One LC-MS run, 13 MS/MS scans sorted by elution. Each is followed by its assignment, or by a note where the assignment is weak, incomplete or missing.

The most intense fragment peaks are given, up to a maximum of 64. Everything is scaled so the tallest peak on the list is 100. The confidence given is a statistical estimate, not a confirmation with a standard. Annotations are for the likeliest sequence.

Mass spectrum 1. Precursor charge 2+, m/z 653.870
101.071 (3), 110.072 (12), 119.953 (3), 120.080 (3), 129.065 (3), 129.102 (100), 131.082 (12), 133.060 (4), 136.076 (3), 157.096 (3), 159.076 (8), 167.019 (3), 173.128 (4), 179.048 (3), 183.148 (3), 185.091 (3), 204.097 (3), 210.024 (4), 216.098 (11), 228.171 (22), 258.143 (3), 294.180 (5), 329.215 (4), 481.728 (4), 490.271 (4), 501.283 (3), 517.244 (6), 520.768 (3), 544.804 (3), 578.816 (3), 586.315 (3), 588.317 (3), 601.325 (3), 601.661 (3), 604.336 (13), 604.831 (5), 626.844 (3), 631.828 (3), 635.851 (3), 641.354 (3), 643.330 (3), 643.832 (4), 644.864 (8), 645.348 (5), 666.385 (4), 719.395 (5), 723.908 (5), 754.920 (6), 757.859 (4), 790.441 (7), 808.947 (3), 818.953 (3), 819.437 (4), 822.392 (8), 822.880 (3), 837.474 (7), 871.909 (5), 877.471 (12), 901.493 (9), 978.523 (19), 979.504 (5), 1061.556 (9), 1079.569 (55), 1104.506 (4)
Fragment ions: {"719.40": "y7", "790.44": "y8 +A", "877.47": "y9 +S", "978.52": "y10 +T", "1079.57": "y11 +T", "604.34": "y12^2 +K", "228.17": "b2 +VK", "329.22": "b3 +T", "501.28": "b10^2", "544.80": "b11^2 +S", "588.32": "b12^2 +S", "1061.56": "y11-H2O", "644.86": "parent-H2O^2", "645.35": "parent-NH3^2", "258.14": "internal AVS"}
Putative IDs:
1. VKTTSASRAVSSL: 0.99
Chemical formula: C54H99N17O20 | Backbone bonds with an ion: 9 of 12 | Observed mass: 1305.725 Da | Peptide ends: one end was not made by the enzyme

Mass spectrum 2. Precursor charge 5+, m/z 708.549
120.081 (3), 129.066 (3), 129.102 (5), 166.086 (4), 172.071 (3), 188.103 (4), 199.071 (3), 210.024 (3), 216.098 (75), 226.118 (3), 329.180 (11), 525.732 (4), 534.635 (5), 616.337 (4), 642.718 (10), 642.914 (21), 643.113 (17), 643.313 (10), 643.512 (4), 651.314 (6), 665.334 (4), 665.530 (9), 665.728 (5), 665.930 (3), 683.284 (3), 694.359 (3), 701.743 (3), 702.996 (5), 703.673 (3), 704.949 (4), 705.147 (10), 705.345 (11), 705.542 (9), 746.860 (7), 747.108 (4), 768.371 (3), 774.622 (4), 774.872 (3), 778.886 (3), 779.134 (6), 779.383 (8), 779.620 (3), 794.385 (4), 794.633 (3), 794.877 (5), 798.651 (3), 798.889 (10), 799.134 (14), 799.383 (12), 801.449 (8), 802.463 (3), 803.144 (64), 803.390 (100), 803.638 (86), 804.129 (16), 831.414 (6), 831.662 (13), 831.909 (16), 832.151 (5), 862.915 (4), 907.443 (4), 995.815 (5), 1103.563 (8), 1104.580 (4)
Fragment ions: {"166.09": "y1 +F", "779.38": "y7", "907.44": "y8 +Q", "1103.56": "y10 +PV", "616.34": "y11^2 +K", "801.45": "y15^2", "534.64": "y15^3", "665.33": "y30^5", "216.10": "b2 +TN", "329.18": "b3 +L", "199.07": "b2-NH3", "188.10": "a2", "704.95": "parent-NH3^5", "120.08": "imm F", "665.53": "y30^5 isotope", "665.73": "y30^5 2nd isotope", "665.93": "y30^5 3rd isotope", "705.15": "parent-NH3^5 isotope", "705.35": "parent-NH3^5 2nd isotope", "705.54": "parent-NH3^5 3rd isotope"}
Putative IDs:
1. TNLPQGSREHEEAEN[Deamidated]NEGGKKKPVQAPRMGTF with an M+1 precursor: 0.40
2. TNLPQGSREHEEAENN[Deamidated]EGGKKKPVQAPRMGTF with an M+1 precursor: 0.35
3. TNLPQ[Deamidated]GSREHEEAENNEGGKKKPVQAPRMGTF with an M+1 precursor: 0.10
Observed mass: 3537.709 Da (M+1 peak)

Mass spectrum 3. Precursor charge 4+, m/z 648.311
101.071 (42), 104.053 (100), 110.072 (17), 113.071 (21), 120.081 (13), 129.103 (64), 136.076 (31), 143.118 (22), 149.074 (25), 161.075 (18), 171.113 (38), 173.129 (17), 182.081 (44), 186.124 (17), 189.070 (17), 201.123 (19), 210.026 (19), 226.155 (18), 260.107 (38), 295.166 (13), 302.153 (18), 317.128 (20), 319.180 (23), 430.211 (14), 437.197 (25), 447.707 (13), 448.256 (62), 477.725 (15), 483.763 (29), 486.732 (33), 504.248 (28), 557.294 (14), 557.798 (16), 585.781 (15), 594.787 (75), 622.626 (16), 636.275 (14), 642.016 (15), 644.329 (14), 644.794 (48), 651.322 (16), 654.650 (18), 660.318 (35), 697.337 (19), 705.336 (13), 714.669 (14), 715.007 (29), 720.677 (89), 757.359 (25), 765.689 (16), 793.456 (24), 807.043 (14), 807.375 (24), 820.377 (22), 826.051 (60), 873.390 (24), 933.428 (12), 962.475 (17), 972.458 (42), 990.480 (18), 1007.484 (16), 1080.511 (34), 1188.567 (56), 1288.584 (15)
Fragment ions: {"182.08": "y1 +Y", "295.17": "y2 +L", "962.48": "y8", "1188.57": "y10 +PE", "594.79": "y10^2", "644.33": "y11^2 +V", "1080.51": "y18^2", "720.68": "y18^3", "807.04": "y20^3 +MQ", "826.05": "y21^3 +G", "171.11": "b2 +LG", "302.15": "b3 +M", "430.21": "b4 +Q", "765.69": "b20^3", "585.78": "y10-H2O^2", "143.12": "a2", "161.08": "internal GM-CO", "173.13": "internal SL-CO", "189.07": "internal GM", "201.12": "internal SL", "260.11": "internal MQ", "317.13": "internal GMQ", "101.07": "imm Q", "104.05": "imm M", "110.07": "imm H", "136.08": "imm Y", "807.38": "y20^3 isotope"}
Putative IDs:
1. LGMQPC[Carbamidomethyl]ERSDKVPENKNSHSLY with an M+1 precursor: 0.90
Chemical formula: C108H173N33O37S2 | Backbone bonds with an ion: 9 of 21 | Observed mass: 2589.215 Da (M+1 peak)

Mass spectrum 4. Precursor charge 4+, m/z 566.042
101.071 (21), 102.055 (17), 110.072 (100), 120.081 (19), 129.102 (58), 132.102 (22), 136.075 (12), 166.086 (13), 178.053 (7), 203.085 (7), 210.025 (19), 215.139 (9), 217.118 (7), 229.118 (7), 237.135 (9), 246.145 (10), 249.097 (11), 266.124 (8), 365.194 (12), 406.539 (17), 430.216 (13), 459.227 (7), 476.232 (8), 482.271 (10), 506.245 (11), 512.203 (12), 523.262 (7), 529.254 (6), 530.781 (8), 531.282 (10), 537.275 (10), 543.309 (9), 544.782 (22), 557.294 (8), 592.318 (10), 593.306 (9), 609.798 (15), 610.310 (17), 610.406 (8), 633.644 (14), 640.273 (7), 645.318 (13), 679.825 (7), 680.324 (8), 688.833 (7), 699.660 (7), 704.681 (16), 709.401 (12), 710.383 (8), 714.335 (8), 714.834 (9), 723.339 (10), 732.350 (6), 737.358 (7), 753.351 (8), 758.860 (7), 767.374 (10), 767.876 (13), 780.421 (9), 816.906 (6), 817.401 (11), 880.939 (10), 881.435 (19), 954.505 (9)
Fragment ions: {"132.10": "y1 +L", "246.15": "y2 +N", "482.27": "y4 +HV", "709.40": "y6 +VQ", "954.51": "y9 +SSA", "229.12": "y2-NH3", "593.31": "y5-NH3", "512.20": "b5-NH3", "640.27": "b6-NH3", "753.35": "b7-NH3", "881.44": "b8-NH3", "544.78": "b10-H2O^2", "609.80": "b11-NH3^2", "645.32": "b12-NH3^2", "688.83": "b13-NH3^2", "732.35": "b14-NH3^2", "767.37": "b15-H2O^2", "767.88": "b15-NH3^2", "816.91": "b16-H2O^2", "817.40": "b16-NH3^2", "880.94": "b17-H2O^2", "101.07": "a1", "237.14": "internal HV", "266.12": "internal QH", "365.19": "internal VQH", "102.06": "imm E", "110.07": "imm H"}
Putative IDs:
1. QGTNQQIKAHEASSAVQHVNL with an M+1 precursor: 0.90
Chemical formula: C94H154N32O33 | Backbone bonds with an ion: 5 of 20 | Observed mass: 2260.139 Da (M+1 peak)

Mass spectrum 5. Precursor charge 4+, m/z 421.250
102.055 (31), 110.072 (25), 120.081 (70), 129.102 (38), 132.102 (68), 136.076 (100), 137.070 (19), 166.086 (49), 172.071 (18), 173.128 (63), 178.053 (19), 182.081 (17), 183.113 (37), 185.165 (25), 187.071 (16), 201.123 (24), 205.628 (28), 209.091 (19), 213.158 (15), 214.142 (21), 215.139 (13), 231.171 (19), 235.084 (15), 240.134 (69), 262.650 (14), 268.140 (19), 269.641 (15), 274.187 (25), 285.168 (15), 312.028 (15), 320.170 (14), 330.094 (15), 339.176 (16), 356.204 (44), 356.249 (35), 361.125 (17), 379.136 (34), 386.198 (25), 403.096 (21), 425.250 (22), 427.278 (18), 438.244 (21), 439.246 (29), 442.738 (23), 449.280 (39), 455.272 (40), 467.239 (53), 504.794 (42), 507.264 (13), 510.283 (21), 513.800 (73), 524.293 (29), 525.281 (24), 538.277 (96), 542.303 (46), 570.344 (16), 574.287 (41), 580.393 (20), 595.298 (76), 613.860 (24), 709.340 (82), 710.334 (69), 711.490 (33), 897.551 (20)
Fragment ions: {"132.10": "y1 +L", "231.17": "y2 +V", "711.49": "y6", "356.25": "y6^2", "897.55": "y8 +GE", "449.28": "y8^2", "513.80": "y9^2 +E", "570.34": "y10^2 +L", "613.86": "y11^2 +S", "285.17": "b2 +QR", "356.20": "b3 +A", "455.27": "b4 +V", "542.30": "b5 +S", "213.16": "y2-H2O", "504.79": "y9-H2O^2", "268.14": "b2-NH3", "339.18": "b3-NH3", "438.24": "b4-NH3", "524.29": "b5-H2O", "525.28": "b5-NH3", "262.65": "b5-H2O^2", "427.28": "a4", "580.39": "internal PRKVV", "102.06": "imm E"}
Putative IDs:
1. QRAVSLEGEPRKVVL with an M+1 precursor: 0.99
Chemical formula: C73H129N23O22 | Backbone bonds with an ion: 9 of 14 | Observed mass: 1680.971 Da (M+1 peak)

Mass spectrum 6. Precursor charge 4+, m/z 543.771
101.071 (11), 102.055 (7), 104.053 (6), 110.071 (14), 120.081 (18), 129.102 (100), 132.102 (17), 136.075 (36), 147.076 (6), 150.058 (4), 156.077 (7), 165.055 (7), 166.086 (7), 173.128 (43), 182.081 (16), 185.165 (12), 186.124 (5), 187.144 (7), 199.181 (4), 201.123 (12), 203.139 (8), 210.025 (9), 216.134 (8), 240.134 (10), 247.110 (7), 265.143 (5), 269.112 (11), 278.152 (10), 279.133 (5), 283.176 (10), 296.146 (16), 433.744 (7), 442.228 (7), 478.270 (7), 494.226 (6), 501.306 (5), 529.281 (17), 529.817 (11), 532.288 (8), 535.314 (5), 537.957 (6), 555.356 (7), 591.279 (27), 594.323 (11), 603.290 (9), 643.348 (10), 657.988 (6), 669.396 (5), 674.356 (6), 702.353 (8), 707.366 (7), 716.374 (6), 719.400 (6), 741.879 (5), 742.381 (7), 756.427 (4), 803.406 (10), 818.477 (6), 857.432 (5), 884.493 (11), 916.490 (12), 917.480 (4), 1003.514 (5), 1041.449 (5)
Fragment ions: {"150.06": "y1 +M", "278.15": "y2 +K", "494.23": "y4 +SE", "591.28": "y5 +P", "296.15": "y5^2", "1041.45": "y9", "657.99": "y17^3", "201.12": "b2 +TV", "603.29": "b5 +MRD", "702.35": "b6 +V", "803.41": "b7 +T", "916.49": "b8 +I", "1003.51": "b9 +S", "674.36": "b12^2 +KSE", "173.13": "a2", "442.23": "internal PSEK", "102.06": "imm E", "104.05": "imm M", "136.08": "imm Y"}
Putative IDs:
1. TVMRDVTISKSEYAPSEKM: 0.99
Chemical formula: C92H154N24O32S2 | Backbone bonds with an ion: 12 of 18 | Observed mass: 2171.055 Da | Peptide ends: one end was not made by the enzyme

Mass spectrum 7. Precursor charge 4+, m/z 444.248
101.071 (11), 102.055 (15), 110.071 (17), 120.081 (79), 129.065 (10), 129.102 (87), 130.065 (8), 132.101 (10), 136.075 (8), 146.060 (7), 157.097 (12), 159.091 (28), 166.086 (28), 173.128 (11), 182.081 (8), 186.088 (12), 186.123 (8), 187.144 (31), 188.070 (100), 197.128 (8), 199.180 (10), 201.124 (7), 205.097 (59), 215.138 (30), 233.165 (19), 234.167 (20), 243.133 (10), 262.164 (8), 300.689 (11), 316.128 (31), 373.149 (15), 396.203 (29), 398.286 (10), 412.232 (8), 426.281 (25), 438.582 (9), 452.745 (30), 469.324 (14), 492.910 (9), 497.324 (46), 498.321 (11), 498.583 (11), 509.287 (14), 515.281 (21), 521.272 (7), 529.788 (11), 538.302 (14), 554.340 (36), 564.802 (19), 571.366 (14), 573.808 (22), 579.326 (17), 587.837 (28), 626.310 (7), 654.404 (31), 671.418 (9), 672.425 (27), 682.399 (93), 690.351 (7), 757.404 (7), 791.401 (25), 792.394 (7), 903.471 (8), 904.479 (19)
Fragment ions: {"690.35": "y6", "791.40": "y7 +T", "396.20": "y7^2", "904.48": "y8 +I", "452.75": "y8^2", "509.29": "y9^2 +I", "573.81": "y10^2 +E", "186.12": "b2 +GK", "515.28": "b5 +IDT", "757.40": "b7 +IE", "129.10": "y1-H2O", "564.80": "y10-H2O^2", "101.07": "imm Q", "102.06": "imm E"}
Putative IDs:
1. GKIDTIEIITDRQSGK: 0.90
Chemical formula: C75H132N22O27 | Backbone bonds with an ion: 7 of 15 | Observed mass: 1772.963 Da | Peptide ends: one end was not made by the enzyme

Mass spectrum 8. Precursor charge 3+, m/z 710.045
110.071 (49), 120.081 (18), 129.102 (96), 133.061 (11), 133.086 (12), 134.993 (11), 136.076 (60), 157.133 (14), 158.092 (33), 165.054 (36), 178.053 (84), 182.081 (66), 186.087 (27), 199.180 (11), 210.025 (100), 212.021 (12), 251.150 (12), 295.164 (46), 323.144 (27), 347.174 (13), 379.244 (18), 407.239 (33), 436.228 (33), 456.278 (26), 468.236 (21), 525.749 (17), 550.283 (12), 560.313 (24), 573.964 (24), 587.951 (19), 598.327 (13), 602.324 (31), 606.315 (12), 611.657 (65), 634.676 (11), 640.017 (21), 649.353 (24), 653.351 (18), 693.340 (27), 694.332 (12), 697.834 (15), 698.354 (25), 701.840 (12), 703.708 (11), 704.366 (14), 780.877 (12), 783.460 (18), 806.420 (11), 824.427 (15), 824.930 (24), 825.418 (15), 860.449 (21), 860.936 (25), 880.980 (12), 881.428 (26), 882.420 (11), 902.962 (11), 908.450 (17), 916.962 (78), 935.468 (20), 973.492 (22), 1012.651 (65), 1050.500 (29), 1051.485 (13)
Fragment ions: {"182.08": "y1 +Y", "295.16": "y2 +I", "186.09": "b2 +NA", "693.34": "b6", "347.17": "b6^2", "806.42": "b7 +I", "935.47": "b8 +E", "468.24": "b8^2", "1050.50": "b9 +N[Deamidated]", "525.75": "b9^2", "824.93": "b15^2", "860.45": "b16^2 +A", "158.09": "a2", "703.71": "parent-H2O^3", "110.07": "imm H", "136.08": "imm Y"}
Putative IDs:
1. NAVDRHIEN[Deamidated]GKGDKIAIIY with an M+1 precursor: 0.90
Chemical formula: C93H151N27O30 | Backbone bonds with an ion: 9 of 18 | Observed mass: 2127.113 Da (M+1 peak)

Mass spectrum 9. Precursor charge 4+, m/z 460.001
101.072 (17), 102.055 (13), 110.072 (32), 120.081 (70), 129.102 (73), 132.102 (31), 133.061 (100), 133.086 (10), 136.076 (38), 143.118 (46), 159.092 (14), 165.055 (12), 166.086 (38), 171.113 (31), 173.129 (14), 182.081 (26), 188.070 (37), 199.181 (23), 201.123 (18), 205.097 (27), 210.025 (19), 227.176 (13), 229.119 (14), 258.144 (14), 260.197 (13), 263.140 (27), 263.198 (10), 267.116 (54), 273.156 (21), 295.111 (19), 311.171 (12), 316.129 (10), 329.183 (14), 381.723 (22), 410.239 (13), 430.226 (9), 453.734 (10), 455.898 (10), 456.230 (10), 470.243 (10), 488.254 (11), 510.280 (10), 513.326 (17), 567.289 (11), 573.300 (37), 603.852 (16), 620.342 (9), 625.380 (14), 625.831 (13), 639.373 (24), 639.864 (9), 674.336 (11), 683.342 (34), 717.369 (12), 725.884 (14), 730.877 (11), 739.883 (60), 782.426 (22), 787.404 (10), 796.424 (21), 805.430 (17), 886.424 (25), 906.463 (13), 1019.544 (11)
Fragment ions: {"133.06": "y1 +N", "573.30": "b5", "886.42": "b8 +PTD", "625.83": "b11^2 +KHV", "683.34": "b12^2 +D", "455.90": "b12^3", "739.88": "b13^2 +L", "796.42": "b14^2 +L", "229.12": "y2-NH3", "567.29": "b10-H2O^2", "674.34": "b12-H2O^2", "730.88": "b13-H2O^2", "110.07": "imm H", "456.23": "b12^3 isotope"}
Putative IDs:
1. SDRTIPTDKHVDLLIN: 0.90
Chemical formula: C79H133N23O27 | Backbone bonds with an ion: 7 of 15 | Observed mass: 1835.975 Da | Peptide ends: one end was not made by the enzyme

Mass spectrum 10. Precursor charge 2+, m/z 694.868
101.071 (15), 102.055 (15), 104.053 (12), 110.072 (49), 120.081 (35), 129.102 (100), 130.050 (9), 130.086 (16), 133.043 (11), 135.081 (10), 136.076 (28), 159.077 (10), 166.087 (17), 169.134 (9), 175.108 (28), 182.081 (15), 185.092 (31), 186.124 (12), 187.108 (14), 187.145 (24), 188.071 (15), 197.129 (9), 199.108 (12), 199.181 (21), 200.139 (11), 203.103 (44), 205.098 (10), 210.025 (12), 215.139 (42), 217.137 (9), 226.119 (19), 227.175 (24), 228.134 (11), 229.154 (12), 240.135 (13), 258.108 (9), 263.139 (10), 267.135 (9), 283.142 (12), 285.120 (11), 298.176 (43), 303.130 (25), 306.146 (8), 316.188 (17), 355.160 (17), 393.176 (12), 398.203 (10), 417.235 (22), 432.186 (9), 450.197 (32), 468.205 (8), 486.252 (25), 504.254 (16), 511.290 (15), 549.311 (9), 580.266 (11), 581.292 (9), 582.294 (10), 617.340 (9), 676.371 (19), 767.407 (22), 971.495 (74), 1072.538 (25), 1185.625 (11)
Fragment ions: {"205.10": "y1 +W", "504.25": "y4 +NGK", "617.34": "y5 +I", "971.50": "y8 +PQE", "486.25": "y8^2", "1072.54": "y9 +T", "1185.63": "y10 +I", "203.10": "b2 +TT", "316.19": "b3 +I", "417.24": "b4 +T", "185.09": "b2-H2O", "298.18": "b3-H2O", "175.11": "a2", "355.16": "internal PQE", "101.07": "imm Q", "102.06": "imm E"}
Putative IDs:
1. TTITPQEINGKW with an M+1 precursor: 0.99
Chemical formula: C62H98N16O20 | Backbone bonds with an ion: 6 of 11 | Observed mass: 1387.721 Da (M+1 peak)

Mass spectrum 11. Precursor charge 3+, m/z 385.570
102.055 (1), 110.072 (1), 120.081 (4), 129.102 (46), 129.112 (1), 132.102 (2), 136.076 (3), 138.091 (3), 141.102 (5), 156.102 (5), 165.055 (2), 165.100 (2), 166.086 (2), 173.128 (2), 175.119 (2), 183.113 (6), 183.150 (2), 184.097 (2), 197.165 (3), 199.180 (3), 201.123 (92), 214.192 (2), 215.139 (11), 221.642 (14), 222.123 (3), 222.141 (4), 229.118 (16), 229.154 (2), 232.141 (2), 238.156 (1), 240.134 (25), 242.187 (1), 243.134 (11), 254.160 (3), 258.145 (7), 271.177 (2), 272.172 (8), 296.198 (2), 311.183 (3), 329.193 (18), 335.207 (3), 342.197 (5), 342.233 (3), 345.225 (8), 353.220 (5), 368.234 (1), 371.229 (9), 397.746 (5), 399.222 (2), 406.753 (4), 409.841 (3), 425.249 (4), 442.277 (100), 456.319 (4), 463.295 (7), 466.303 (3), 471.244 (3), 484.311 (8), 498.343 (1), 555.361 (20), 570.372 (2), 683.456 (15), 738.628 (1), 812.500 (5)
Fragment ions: {"132.10": "y1 +L", "345.23": "y3 +GR", "442.28": "y4 +P", "221.64": "y4^2", "555.36": "y5 +I", "683.46": "y6 +K", "342.23": "y6^2", "812.50": "y7 +E", "406.75": "y7^2", "463.30": "y8^2 +I", "229.12": "b2 +DL", "471.24": "b4 +IE", "271.18": "y2-NH3", "425.25": "y4-NH3", "397.75": "y7-H2O^2", "201.12": "a2", "214.19": "internal KI-CO", "215.14": "internal IE-CO", "240.13": "internal EK-H2O", "242.19": "internal KI", "243.13": "internal IE", "258.15": "internal EK", "311.18": "internal PGR", "353.22": "internal IEK-H2O", "371.23": "internal IEK", "484.31": "internal LIEK", "102.06": "imm E", "129.11": "imm R"}
Putative IDs:
1. DLIEKIPGRL with an M+1 precursor: 0.99
Chemical formula: C52H92N14O15 | Backbone bonds with an ion: 7 of 9 | Observed mass: 1153.688 Da (M+1 peak)

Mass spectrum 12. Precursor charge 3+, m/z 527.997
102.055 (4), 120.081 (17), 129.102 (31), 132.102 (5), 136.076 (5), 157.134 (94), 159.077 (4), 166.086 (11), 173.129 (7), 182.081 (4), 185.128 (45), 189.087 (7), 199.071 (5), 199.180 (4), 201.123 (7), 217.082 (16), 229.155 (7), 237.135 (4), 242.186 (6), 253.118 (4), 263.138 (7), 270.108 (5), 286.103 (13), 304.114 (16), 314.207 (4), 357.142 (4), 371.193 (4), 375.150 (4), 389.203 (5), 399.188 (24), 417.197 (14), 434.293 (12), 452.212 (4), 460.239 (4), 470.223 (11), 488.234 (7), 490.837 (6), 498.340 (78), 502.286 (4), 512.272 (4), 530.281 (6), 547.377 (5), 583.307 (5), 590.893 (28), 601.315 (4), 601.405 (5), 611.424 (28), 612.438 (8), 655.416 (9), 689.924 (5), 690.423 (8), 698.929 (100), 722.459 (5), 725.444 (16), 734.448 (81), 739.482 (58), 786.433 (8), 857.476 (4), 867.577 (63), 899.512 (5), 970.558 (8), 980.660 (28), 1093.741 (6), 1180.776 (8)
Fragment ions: {"132.10": "y1 +L", "498.34": "y4 +PRI", "611.42": "y5 +I", "739.48": "y6 +Q", "867.58": "y7 +K", "434.29": "y7^2", "980.66": "y8 +I", "490.84": "y8^2", "1093.74": "y9 +L", "547.38": "y9^2", "1180.78": "y10 +S", "590.89": "y10^2", "655.42": "y11^2 +E", "698.93": "y12^2 +S", "734.45": "y13^2 +A", "185.13": "b2 +LA", "488.23": "b5 +SES", "601.32": "b6 +L", "970.56": "b9 +IKQ", "725.44": "b13^2", "722.46": "y6-NH3", "689.92": "y12-H2O^2", "690.42": "y12-NH3^2", "470.22": "b5-H2O", "583.31": "b6-H2O", "157.13": "a2", "460.24": "a5", "159.08": "internal AS", "173.13": "internal SL-CO", "189.09": "internal SE-CO", "199.07": "internal SE-H2O", "201.12": "internal SL", "217.08": "internal SE", "242.19": "internal IK", "286.10": "internal SES-H2O", "304.11": "internal SES", "314.21": "internal SLI", "375.15": "internal ASES", "417.20": "internal SESL", "102.06": "imm E"}
Putative IDs:
1. LASESLIKQIPRIL with an M+1 precursor: 0.99
Chemical formula: C72H129N19O20 | Backbone bonds with an ion: 11 of 13 | Observed mass: 1580.969 Da (M+1 peak)

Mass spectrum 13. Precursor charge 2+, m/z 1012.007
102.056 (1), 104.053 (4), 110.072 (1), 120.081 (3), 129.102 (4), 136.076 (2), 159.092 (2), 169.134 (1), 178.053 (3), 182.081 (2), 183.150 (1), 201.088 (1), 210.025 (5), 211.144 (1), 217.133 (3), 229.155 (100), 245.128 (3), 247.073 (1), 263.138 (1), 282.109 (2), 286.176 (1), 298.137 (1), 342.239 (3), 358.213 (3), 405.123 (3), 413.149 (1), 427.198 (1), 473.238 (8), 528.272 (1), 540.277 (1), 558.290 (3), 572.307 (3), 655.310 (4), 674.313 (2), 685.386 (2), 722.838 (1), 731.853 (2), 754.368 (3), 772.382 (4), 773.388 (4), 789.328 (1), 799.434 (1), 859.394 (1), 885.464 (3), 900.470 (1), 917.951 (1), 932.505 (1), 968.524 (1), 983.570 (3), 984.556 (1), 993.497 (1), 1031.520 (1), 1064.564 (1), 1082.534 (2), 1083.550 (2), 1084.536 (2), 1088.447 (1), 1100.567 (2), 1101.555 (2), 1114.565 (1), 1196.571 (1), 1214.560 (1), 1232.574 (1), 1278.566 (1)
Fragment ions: {"229.16": "y2 +PL", "342.24": "y3 +L", "201.09": "b2 +EA", "298.14": "b3 +P", "558.29": "b5 +FL", "772.38": "b7 +DV", "885.46": "b8 +L", "1100.57": "b10 +NT", "211.14": "y2-H2O", "1232.57": "y11-NH3", "427.20": "b4-H2O", "540.28": "b5-H2O", "655.31": "b6-H2O", "754.37": "b7-H2O", "1082.53": "b10-H2O", "1083.55": "b10-NH3", "1214.56": "b11-NH3", "102.06": "a1", "217.13": "internal PF-CO", "245.13": "internal PF", "247.07": "internal MD", "358.21": "internal PFL", "473.24": "internal PFLD", "572.31": "internal PFLDV", "685.39": "internal PFLDVL", "104.05": "imm M", "120.08": "imm F", "773.39": "b7 isotope"}
Putative IDs:
1. EAPFLDVLNTMMDTTLPL with an M+2 precursor: 0.90
Chemical formula: C90H145N19O29S2 | Backbone bonds with an ion: 8 of 17 | Observed mass: 2021.999 Da (M+2 peak)

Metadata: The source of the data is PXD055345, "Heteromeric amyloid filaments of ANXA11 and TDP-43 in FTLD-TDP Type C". Species of origin: Homo sapiens. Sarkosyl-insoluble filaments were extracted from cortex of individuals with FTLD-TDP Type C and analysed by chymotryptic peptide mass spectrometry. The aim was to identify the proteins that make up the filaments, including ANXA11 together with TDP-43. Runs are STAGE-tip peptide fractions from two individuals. Sample conditions: material: prefrontal cortex, sarkosyl-insoluble filament extract; clinical group: FTLD-TDP type C; extract: sarkosyl-insoluble, chymotrypsin digest; fraction: 3. Peptides were generated by digestion with chymotrypsin. Peptides were fragmented with HCD and the spectra were recorded on Q Exactive Plus.